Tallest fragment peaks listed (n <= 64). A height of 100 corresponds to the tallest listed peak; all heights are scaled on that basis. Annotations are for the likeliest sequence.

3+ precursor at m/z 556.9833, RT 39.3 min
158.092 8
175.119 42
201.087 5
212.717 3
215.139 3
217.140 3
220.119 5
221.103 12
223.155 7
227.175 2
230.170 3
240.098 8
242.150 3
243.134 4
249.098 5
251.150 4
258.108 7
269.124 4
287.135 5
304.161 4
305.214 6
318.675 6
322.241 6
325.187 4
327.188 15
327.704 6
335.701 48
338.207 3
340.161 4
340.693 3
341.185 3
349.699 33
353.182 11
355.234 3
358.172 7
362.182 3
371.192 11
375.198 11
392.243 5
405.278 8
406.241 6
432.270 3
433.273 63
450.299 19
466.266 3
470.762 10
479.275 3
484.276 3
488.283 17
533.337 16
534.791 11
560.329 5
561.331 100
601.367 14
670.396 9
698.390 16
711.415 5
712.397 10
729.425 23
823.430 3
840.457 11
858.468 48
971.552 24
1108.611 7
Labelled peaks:
561.33 → b2+
433.27 → b1+
858.47 → y7+
175.12 → y1+
349.70 → b3++
971.55 → y8+
729.43 → y6+
488.28 → y4+
533.34 → a2+
698.39 → b3+
601.37 → y5+
534.79 → b6++
353.18 → internal-IEQ-H2O
371.19 → internal-IEQ
375.20 → y3+
840.46 → y7-H2O+
712.40 → y6-NH3+
470.76 → b5++
670.40 → a3+
405.28 → a1+
158.09 → y1-NH3+
240.10 → internal-EQ-H2O
1108.61 → y9+
258.11 → internal-EQ
358.17 → y3-NH3+
223.16 → internal-HI-CO
305.21 → tag ion
406.24 → b4++
201.09 → internal-AE
711.42 → y6-H2O+
287.14 → y2-NH3+
304.16 → y2+
251.15 → internal-HI
243.13 → internal-IE
484.28 → internal-IEQL
215.14 → internal-IE-CO
341.19 → b3-NH3++
242.15 → internal-QL
355.23 → internal-QLL
340.69 → b3-H2O++
227.18 → internal-LL
Best match: (tmtpro)-QQHIEQLLAER - secure, 99%
Mods: a TMTpro tag on the N-terminus; Formula: C66[13C]7H122N20[15N]2O22; Theoretical neutral mass: 1667.9280 Da; Error: +0.1 ppm; Intensity explained: 78%; Backbone bonds with an ion: 10 of 10; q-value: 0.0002; Measured neutral mass: 1667.928 Da; Stretches of unproven order: none

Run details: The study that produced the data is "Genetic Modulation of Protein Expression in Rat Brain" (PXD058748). Organism: Rattus norvegicus. Recorded for this sample: material: whole brain. Digestion was done with trypsin. For these measurements the instrument was Orbitrap Fusion and fragmentation was done by HCD.